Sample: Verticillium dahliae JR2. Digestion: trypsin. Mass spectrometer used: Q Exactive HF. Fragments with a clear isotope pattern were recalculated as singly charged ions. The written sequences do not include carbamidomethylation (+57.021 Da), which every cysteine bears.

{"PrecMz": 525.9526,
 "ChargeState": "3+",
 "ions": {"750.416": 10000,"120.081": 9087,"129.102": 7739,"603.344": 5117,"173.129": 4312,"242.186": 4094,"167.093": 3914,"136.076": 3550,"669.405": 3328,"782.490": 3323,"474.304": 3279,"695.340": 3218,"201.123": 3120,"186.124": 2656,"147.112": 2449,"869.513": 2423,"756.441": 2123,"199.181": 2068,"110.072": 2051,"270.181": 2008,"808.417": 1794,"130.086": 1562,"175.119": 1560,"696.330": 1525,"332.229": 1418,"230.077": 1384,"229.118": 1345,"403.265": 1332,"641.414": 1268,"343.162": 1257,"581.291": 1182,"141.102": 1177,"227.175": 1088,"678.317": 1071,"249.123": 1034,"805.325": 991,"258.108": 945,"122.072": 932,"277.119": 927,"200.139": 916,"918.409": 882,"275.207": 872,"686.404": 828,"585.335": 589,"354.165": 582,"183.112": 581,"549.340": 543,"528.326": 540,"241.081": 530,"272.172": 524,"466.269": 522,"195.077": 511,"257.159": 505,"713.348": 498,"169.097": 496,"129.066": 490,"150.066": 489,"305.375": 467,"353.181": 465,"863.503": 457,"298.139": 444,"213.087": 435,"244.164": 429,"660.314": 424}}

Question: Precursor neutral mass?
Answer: 1574.836 Da, obtained as 3 × (m/z − 1.00728).

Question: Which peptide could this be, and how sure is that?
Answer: QELLDNIFEAAGKK (confident, 99%)

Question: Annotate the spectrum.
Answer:
y1	147.11
y2	275.21
y3	332.23
y4	403.27
y5	474.30
y6	603.34
y7	750.42
y8	863.50
b2	258.11
b6	713.35
y1-H2O	129.10
y1-NH3	130.09
y6-H2O	585.34
b2-NH3	241.08
b3-H2O	353.18
b3-NH3	354.17
b4-H2O	466.27
b5-H2O	581.29
b6-H2O	695.34
b7-H2O	808.42
int AG	129.07
int GK	186.12
int LL-CO	199.18
int LD-CO	201.12
int LL	227.18
int LD	229.12
int DN	230.08
int FE-CO	249.12
int AGK	257.16
int FE	277.12
int LDN	343.16
immonium F	120.08